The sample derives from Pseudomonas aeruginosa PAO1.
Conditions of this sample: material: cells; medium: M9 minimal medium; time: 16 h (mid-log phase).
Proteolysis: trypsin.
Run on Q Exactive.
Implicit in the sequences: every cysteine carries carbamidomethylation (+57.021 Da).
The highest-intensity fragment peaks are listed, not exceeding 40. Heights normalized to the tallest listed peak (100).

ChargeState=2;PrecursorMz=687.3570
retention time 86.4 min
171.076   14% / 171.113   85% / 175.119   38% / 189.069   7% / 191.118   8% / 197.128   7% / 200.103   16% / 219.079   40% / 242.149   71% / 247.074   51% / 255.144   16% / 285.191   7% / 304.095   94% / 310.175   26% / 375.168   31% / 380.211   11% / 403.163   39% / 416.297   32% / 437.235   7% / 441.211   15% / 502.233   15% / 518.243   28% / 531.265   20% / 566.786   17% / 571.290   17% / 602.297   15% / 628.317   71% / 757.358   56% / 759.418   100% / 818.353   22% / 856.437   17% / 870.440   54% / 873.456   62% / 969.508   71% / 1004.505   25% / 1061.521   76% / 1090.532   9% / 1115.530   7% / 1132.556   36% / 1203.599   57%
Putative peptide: AVAAGMNPMDLKR
Match probability: 99%
Runners-up: -
Mods: none
Formula: C57H100N18O17S2
Calculated mass: 1372.6955 Da
Precursor error: +2.9 ppm
Intensity explained: 50%
Bonds covered: 8 of 12
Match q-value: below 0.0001
From protein: Chaperonin GroEL (groEL, P30718)
Location: 106-118
Neutral mass: 1372.699 Da
Identified fragments: b2+ = 171.11 | y1+ = 175.12 | internal GM = 189.07 | internal AAG = 200.10 | b3+ = 242.15 | y6++ = 380.21 | y3+ = 416.30 | y7++ = 437.24 | y9++ = 531.27 | y10++ = 566.79 | y11++ = 602.30 | y6+ = 759.42 | y7-NH3+ = 856.44 | y7+ = 873.46 | y8+ = 1004.51 | y9+ = 1061.52 | y10-NH3+ = 1115.53 | y10+ = 1132.56 | y11+ = 1203.60
Probably co-isolated: DMGVVIEGPQNGR [z=2] - b2+ = 247.07 | b3+ = 304.10 | b4+ = 403.16 | b5+ = 502.23 | y5+ = 571.29 | y6+ = 628.32 | y7+ = 757.36 | y8+ = 870.44 | y9+ = 969.51